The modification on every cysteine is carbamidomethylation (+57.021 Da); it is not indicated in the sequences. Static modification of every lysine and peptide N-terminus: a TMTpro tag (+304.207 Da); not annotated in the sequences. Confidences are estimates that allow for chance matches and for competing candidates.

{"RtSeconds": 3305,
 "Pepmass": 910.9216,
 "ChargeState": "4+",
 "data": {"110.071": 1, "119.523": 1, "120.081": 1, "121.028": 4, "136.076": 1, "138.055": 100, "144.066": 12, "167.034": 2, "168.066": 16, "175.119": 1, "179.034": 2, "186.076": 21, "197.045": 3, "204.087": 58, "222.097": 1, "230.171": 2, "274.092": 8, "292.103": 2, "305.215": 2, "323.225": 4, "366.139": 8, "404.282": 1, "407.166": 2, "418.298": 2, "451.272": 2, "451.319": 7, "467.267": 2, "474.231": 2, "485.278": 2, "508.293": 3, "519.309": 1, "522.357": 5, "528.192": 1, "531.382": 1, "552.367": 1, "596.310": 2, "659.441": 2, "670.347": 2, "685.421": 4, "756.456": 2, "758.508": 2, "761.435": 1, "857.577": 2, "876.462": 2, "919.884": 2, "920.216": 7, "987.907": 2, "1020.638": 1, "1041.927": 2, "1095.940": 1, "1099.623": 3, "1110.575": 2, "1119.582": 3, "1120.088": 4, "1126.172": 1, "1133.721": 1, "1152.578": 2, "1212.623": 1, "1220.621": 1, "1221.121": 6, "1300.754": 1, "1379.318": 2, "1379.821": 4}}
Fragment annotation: no ion series assigned
Proposed peptides: not identified

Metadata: The sample was obtained from Homo sapiens. Sample details: material: aortic valve leaflet; extract: guanidine HCl extract, glycopeptide enriched (HILIC-Z); multiplexed groups: control valve, noncalcified and calcified regions of diseased valve, pooled reference. Protease used: trypsin. The instrument was Orbitrap Ascend, and the fragmentation method was HCD.